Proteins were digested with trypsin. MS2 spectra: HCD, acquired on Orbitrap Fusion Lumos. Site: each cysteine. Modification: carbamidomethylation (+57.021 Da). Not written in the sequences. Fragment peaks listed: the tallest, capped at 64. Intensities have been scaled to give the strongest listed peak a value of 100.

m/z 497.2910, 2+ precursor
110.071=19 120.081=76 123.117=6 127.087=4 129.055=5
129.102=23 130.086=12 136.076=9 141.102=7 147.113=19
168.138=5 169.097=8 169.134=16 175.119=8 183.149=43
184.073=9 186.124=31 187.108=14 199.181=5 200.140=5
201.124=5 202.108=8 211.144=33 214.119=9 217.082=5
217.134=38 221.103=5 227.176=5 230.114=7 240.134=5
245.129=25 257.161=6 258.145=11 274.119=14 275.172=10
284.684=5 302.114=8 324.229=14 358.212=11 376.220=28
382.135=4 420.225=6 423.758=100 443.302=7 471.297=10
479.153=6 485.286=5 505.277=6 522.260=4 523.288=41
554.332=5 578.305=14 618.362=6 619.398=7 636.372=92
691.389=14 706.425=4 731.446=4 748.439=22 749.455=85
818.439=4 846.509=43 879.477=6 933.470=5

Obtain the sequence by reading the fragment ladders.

The neutral mass is 992.567 Da for the 2+ precursor at m/z 497.2910.

y ions, from the C-terminus, starting at water plus a proton (19.018):
y1 147.113: +128.095 = K
y2 275.172: +128.059 = Q
y3 376.220: +101.048 = T
y4 523.288: +147.068 = F
y5 636.372: +113.084 = L/I
y6 749.455: +113.083 = L/I
y7 846.509: +97.054 = P
The last y ion falls 147.07 short of MH+, which corresponds to F

Start at 1.007 (a proton) and follow the b series from the N-terminus:
b2 245.129: +244.122 = a mass that would fit F + P, or L/I + M
b3 358.212: +113.083 = L/I
b4 471.297: +113.085 = L/I
b5 618.362: +147.065 = F
From the final b ion to the full peptide (MH+, water subtracted): 357.20 = an open gap

Peptide: FPLLFTQK | calculated mass: 992.570 Da. The ladders do not distinguish L from I.

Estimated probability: 99%
Ion assignments: 423.758 = y7^2+; 636.372 = y5; 749.455 = y6; 120.081 = immonium F; 846.509 = y7; 183.149 = PL-CO internal; 523.288 = y4; 217.134 = a2; 211.144 = PL internal; 376.220 = y3; 245.129 = b2; 129.102 = y1-H2O; 147.113 = y1; 324.229 = PLL internal; 130.086 = y1-NH3; 258.145 = y2-NH3; 358.212 = b3; 471.297 = b4; 275.172 = y2; 443.302 = a4; 230.114 = TQ internal; 505.277 = y4-H2O; 257.161 = y2-H2O; 618.362 = b5; 227.176 = LL internal; 199.181 = LL-CO internal; 731.446 = y6-H2O